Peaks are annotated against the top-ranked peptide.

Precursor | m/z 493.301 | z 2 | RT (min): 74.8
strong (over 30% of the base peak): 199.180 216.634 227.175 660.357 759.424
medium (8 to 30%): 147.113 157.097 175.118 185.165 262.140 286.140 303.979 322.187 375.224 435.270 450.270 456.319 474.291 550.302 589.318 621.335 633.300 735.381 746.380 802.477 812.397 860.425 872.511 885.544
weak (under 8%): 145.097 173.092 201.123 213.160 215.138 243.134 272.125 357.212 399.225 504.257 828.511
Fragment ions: [(147.113, "y1"), (185.165, "LV-CO internal"), (199.180, "a2"), (213.160, "LV internal"), (227.175, "b2"), (262.140, "y2"), (286.140, "VAD internal"), (357.212, "y3-H2O"), (375.224, "y3"), (399.225, "LVAD internal"), (474.291, "y4"), (589.318, "y5"), (660.357, "y6"), (759.424, "y7"), (872.511, "y8")]
Possible identities: {"LLVADVLDK": "high"}
Elemental formula: C45H80N10O14; Calculated monoisotopic mass: 984.5855 Da; Matched intensity: 56%; Backbone bonds with an ion: 8 of 8; Residues the ladder does not order: none

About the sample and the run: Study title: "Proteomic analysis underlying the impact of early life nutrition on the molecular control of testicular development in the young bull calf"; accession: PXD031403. Sample: Bos taurus. Recorded for this sample: material: testes parenchyma. The peptides result from digestion with trypsin. Fragmentation was carried out by HCD, with Q Exactive as the instrument.